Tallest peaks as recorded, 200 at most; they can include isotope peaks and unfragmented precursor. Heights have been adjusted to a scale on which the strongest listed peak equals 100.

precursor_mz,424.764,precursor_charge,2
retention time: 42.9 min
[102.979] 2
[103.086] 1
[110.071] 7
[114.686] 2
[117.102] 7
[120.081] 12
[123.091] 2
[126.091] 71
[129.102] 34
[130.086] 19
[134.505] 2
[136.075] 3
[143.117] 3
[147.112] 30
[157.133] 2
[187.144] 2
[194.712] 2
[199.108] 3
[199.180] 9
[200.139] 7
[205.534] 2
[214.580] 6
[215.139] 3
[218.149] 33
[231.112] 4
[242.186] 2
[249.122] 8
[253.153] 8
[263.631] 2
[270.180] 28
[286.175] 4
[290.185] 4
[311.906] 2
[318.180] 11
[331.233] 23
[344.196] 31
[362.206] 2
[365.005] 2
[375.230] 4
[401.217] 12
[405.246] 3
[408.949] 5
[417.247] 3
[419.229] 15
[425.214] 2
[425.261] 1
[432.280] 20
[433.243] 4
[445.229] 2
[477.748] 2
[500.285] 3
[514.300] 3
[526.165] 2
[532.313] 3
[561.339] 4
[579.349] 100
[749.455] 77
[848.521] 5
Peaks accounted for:
120.081 → immonium F
126.091 → immonium K(ac)-17
129.102 → y1-18
130.086 → y1-17
143.117 → immonium K(ac)
147.112 → y1
187.144 → internal-TL-28
200.139 → y2-18
215.139 → internal-TL
218.149 → y2
231.112 → internal-FT-18
242.186 → a2
249.122 → internal-FT
253.153 → b2-17
270.180 → b2
286.175 → internal-TLA
290.185 → internal-K[+42.0106]F-28
318.180 → internal-K[+42.0106]F
331.233 → y3
344.196 → internal-FTL-18
362.206 → internal-FTL
375.230 → y6(2+)
401.217 → internal-K[+42.0106]FT-18
417.247 → b3
419.229 → internal-K[+42.0106]FT
432.280 → y4
433.243 → internal-FTLA
500.285 → b4-18
532.313 → internal-K[+42.0106]FTL
561.339 → y5-18
579.349 → y5
749.455 → y6
848.521 → precursor
Proposed peptides: {"VK[+42.0106]FTLAK": 0.99}
Formula: C41H69N9O10
Matched intensity: 89%
Cleavages seen: 6 of 6
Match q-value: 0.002
Protein match: Small ribosomal subunit protein uS4 (Rps9, Q6ZWN5)
Protein's organism: Mus musculus
Neutral mass: 847.513 Da
Order not shown by the fragments: none

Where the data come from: The sample comes from Mus musculus. Recorded for this sample: genotype: PABPN1 knockdown (shRNA); extract: acetyl-lysine peptide enrichment. Cleaved with trypsin. Instrument = Q Exactive.